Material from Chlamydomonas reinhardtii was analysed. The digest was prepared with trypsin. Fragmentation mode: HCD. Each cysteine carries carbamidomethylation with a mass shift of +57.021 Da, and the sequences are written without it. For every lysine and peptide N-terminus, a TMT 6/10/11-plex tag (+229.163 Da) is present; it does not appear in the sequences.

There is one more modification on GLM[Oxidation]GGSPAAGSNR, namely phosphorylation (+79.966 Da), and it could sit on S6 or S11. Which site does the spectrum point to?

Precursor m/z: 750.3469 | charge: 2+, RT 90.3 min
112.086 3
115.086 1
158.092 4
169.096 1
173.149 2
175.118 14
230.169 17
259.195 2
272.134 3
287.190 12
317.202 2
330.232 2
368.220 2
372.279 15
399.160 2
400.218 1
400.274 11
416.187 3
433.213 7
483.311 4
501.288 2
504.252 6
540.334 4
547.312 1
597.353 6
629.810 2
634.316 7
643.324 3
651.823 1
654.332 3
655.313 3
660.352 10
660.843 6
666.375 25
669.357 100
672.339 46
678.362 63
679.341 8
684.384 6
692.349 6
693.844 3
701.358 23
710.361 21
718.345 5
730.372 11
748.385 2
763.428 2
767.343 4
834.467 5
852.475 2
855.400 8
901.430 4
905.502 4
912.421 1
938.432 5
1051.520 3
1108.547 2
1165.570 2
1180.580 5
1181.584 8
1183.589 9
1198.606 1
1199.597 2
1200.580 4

When tested against y4 at 433.213, y5 at 504.252 and y7 at 672.339, the placement at S6 holds and the placement at S11 does not. GLM[Oxidation]GGS[Phospho]PAAGSNR, modified at S6.

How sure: secure
Ions assigned: 175.118 (y1) | 433.213 (y4) | 504.252 (y5) | 672.339 (y7) | 287.190 (b1) | 400.274 (b2) | 547.312 (b3) | 158.092 (y1-NH3) | 272.134 (y2-NH3) | 416.187 (y4-NH3) | 654.332 (y7-H2O) | 655.313 (y7-NH3) | 855.400 (y10-H3PO4) | 483.311 (b3-CH4SO) | 540.334 (b4-CH4SO) | 597.353 (b5-CH4SO) | 730.372 (b6-H3PO4) | 259.195 (a1) | 372.279 (a2) | 701.358 (precursor-H3PO4++) | 718.345 (precursor-CH4SO++) | 112.086 (Imm-R-NH3) | 230.169 (cleaved tag)